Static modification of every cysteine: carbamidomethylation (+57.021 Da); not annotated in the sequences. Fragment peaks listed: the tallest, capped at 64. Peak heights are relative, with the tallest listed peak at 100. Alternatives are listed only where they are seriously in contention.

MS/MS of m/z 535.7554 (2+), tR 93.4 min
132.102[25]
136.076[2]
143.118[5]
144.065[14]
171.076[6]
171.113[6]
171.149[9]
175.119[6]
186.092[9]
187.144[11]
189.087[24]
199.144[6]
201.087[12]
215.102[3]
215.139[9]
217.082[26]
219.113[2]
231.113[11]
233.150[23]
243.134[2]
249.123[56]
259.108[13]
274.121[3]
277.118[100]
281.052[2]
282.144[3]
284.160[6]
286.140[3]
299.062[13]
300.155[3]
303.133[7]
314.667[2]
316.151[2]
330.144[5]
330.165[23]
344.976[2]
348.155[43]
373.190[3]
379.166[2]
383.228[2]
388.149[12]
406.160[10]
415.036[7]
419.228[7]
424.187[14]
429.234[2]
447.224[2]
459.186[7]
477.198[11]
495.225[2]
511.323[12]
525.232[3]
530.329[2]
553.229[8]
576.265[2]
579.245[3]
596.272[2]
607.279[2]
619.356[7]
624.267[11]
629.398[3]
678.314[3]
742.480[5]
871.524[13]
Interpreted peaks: y1 132.102; y2 233.150; b2 277.118; b3 424.187; b4 553.229; b5 624.267; y2-H2O 215.139; y3-H2O 330.165; y4-H2O 429.234; b2-H2O 259.108; a2 249.123; a4 525.232; a5 596.272; internal-AV-CO 143.118; internal-AV 171.113; internal-DT-CO 189.087; internal-EA 201.087; internal-VD 215.102; internal-DT 217.082; internal-EAV-H2O 282.144; internal-AVD 286.140; internal-EAV 300.155; internal-VDT 316.151; internal-FEA-H2O 330.144; internal-FEA 348.155; internal-EFE-H2O 388.149; internal-EFE 406.160; internal-FEAV 447.224; internal-EFEA 477.198
ID: FEFEAVDTI - confident
Calculated monoisotopic mass: 1069.4968 Da
Mass error: -0.5 ppm
Explained intensity: 70%
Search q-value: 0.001
Observed mass: 1069.496 Da
Likely co-fragmented peptide: VVEIVELLR, 2+, precursor 535.33. Ions: y1 175.119; b2 199.144; y4 530.329; y5 629.398; y6 742.480; y7 871.524

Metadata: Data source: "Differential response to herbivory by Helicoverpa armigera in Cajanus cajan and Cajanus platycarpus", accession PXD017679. Species sampled: Cajanus cajan. The sample: material: leaf. enzyme=trypsin. These spectra were measured on Q Exactive HF.